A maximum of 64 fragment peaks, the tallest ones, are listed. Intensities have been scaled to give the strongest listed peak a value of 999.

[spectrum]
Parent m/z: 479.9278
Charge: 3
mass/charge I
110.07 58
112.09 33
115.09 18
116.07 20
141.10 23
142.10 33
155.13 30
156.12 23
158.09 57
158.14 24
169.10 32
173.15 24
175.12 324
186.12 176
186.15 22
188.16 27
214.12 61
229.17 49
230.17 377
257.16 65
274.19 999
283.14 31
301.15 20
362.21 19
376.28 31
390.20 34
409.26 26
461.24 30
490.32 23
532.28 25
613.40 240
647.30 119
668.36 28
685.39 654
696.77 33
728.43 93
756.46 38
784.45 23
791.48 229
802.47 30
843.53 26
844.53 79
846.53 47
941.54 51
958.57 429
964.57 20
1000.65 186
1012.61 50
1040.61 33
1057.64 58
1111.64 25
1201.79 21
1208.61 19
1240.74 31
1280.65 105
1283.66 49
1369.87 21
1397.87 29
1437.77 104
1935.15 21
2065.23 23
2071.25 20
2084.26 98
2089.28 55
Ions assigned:
175.12	y1 +R
791.48	y5
390.20	b1 +[+229.1629]-C[+57.0215]
461.24	b2 +A
532.28	b3 +A
647.30	b4 +D
158.09	y1-17
362.21	a1
1437.77	prec
112.09	immonium R-17
230.17	whole tag
Top hit: [+229.1629]-C[+57.0215]AADAGMK[+229.1629]R
ID confidence: 0.90
Modified residues: a TMT 6/10/11-plex tag on the N-terminus, carbamidomethylation on C1 and a TMT 6/10/11-plex tag on K8; Formula: C53[13C]8H106N16[15N]2O17S2; Theoretical neutral mass: 1436.7634 Da; Share of listed intensity explained: 23%; Cleavages seen: 5 of 8; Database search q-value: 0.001; Protein: Lysophosphatidylserine lipase ABHD12 (ABHD12, Q8N2K0); Residues the ladder does not order: A5-K8

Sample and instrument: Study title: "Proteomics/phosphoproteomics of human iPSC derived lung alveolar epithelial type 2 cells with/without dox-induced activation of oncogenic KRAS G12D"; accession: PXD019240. Derived from Homo sapiens. Sample details: strain: iPSC line with NKX2-1 GFP and SFTPC tdTomato reporters; material: iPSC-derived alveolar epithelial type 2 cells; genotype: doxycycline-inducible KRAS G12D in AAVS1; extract: whole proteome; tmt mix: doxycycline vs vehicle. Cleaved with trypsin. Data acquired on Q Exactive HF-X. The peak lists were processed by MaxQuant, which moves fragments of known charge to their 1+ m/z.